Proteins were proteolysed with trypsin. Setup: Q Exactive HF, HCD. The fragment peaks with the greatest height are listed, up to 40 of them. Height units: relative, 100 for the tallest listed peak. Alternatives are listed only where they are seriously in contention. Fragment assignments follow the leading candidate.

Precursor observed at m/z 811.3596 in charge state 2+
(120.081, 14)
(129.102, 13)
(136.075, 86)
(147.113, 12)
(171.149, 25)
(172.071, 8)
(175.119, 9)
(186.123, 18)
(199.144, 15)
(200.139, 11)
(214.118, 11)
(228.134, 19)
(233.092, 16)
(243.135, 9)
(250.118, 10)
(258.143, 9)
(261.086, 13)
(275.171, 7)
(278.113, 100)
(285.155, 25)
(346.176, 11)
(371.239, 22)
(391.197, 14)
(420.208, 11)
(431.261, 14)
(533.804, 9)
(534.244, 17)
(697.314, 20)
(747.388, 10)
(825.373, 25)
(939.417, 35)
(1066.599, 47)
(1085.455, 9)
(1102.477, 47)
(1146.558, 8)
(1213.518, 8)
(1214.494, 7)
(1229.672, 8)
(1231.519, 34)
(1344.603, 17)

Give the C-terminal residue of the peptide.
That is lysine (K).

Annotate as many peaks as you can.
y1 +K = 147.113, y4 +GSE = 420.208, y6 +YN = 697.314, y8 +GA = 825.373, y9 +N = 939.417, y10 +Y = 1102.477, y11 +E = 1231.519, y12 +I = 1344.603, b2 +YN = 278.113, b3 +I = 391.197, y1-H2O = 129.102, y2-H2O = 258.143, y10-NH3 = 1085.455, y11-H2O = 1213.518, y11-NH3 = 1214.494, b2-NH3 = 261.086, a2 = 250.118, internal-NG = 172.071, internal-NI-CO = 200.139, internal-NI = 228.134, internal-IE = 243.135, imm Y = 136.075

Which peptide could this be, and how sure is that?
YNIEYNGAYNGSEK
Conf.: confident

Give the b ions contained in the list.
b2 and b3.